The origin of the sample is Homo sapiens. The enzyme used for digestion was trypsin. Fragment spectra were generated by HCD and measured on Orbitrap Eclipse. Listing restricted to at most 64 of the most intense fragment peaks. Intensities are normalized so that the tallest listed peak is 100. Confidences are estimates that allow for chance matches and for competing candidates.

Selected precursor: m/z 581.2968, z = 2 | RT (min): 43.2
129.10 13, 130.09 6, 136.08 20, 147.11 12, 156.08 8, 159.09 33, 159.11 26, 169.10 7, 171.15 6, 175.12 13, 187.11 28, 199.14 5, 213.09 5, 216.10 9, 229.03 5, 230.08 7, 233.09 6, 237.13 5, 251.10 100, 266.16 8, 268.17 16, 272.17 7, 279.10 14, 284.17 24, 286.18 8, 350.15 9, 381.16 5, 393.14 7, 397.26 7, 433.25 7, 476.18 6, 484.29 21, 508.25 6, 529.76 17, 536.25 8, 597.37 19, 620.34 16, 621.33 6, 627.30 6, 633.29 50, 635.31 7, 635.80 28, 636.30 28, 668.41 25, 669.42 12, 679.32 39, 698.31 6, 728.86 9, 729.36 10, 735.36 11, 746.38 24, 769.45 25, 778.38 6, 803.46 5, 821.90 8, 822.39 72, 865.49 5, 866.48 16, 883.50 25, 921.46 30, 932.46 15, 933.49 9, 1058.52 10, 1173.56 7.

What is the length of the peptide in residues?
A total of 10 residues.

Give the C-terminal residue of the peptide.
K = lysine.

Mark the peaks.
y1-H2O	129.10
y1-NH3	130.09
Imm-Y	136.08
y1	147.11
a2	251.10
y2-H2O	266.16
b2	279.10
y2	284.17
b3	393.14
y3	397.26
y8-H2O++	433.25
b4-H2O	476.18
y4	484.29
b9++	508.25
y5	597.37
y6	668.41
y7	769.45
y8-H2O	865.49
y8-NH3	866.48
y8	883.50

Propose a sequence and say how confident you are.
{"DYNTALSLHK": "99%"}
Apparently also in the isolation window: VSVVSPDHVSDSTVSAR, 3+, precursor 581.30. Ions: y1 175.12, b2 187.11, b3 286.18, y6 620.34, y7 735.36, y8 822.39, y9 921.46, y10 1058.52